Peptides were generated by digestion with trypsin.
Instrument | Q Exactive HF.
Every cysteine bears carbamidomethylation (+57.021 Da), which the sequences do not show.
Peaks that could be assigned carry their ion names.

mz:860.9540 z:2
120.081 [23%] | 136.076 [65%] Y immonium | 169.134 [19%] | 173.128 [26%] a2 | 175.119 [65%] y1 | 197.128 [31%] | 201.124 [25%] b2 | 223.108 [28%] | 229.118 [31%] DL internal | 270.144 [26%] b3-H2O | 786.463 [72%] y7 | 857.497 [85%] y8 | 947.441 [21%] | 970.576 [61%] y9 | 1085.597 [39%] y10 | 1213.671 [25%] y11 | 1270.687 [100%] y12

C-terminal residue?
R = arginine.

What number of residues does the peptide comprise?
The peptide has 16 residues.

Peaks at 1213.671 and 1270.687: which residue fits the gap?
The difference is 57.016, which corresponds to glycine (G), residue mass 57.021.

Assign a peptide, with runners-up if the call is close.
{"LSSYGQDLAAAAVLWR": 0.99}